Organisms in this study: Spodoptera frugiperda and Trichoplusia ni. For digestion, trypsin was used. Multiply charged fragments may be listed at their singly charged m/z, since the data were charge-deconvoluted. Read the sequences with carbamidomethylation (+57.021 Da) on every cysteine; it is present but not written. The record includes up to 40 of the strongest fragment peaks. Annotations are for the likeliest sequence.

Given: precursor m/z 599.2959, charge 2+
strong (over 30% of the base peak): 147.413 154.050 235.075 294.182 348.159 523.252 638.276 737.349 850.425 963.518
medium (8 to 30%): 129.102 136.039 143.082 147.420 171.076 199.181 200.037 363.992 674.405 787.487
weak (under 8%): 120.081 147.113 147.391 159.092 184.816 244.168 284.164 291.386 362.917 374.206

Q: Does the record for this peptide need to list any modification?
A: Modified: yes (oxidation on M2).

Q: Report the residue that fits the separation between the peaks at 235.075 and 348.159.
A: Here the gap is 113.084, a match for leucine or isoleucine (L/I) with its residue mass of 113.084.

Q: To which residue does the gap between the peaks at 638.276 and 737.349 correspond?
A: The gap equals 99.073 and corresponds to valine (V), which has a residue mass of 99.068.

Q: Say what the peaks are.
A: y1 = 147.113; y2 = 294.182; y5 = 523.252; y6 = 638.276; y7 = 737.349; y8 = 850.425; y9 = 963.518; b2 = 235.075; b3 = 348.159; y1-H2O = 129.102; b2-CH4SO = 171.076; imm(F) = 120.081

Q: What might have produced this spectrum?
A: SM(ox)LLVDGGDFK [99%]